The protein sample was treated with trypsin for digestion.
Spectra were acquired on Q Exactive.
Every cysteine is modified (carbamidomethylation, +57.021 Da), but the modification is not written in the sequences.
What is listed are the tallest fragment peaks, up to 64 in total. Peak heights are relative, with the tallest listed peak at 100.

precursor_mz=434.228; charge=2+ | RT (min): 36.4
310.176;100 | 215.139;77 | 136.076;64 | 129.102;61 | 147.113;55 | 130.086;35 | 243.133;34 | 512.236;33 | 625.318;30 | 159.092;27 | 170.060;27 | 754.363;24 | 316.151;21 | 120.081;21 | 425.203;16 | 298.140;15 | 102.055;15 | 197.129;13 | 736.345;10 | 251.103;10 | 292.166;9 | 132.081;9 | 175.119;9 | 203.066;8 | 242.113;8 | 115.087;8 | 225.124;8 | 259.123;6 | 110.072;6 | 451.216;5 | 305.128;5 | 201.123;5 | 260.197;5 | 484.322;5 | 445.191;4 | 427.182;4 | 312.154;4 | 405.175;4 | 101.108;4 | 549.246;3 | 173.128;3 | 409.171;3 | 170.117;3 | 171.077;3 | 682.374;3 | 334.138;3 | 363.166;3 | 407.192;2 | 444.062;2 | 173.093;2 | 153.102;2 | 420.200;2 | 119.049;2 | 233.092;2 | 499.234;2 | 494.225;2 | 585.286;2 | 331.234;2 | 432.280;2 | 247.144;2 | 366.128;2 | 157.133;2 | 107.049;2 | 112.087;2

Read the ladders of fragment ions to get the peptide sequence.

The precursor is at m/z 434.228, its charge is 2+, and its neutral mass is 866.441 Da.

y series | from C-terminus | start H2O + H+ (19.018):
y1 147.113: +128.095 = K
y2 310.176: +163.063 = Y
y3 425.203: +115.027 = D
y4 512.236: +87.033 = S
y5 625.318: +113.082 = L/I
y6 754.363: +129.045 = E
From the last y ion to the whole peptide (MH+): 113.09 = L/I

Sequence matched: IELSDYK (theoretical mass 866.439 Da). These steps cannot tell L from I.

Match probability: 0.99
Interpreted peaks: 101.108: Imm-K; 102.055: Imm-E; 129.102: y1-H2O; 130.086: y1-NH3; 136.076: Imm-Y; 147.113: y1; 173.128: internal-LS-CO; 201.123: internal-LS; 203.066: internal-SD; 215.139: a2; 225.124: b2-H2O; 243.133: b2; 292.166: y2-H2O; 298.140: internal-LSD-H2O; 310.176: y2; 316.151: internal-LSD; 366.128: internal-SDY; 407.192: y3-H2O; 425.203: y3; 445.191: internal-ELSD; 494.225: y4-H2O; 512.236: y4; 625.318: y5; 736.345: y6-H2O; 754.363: y6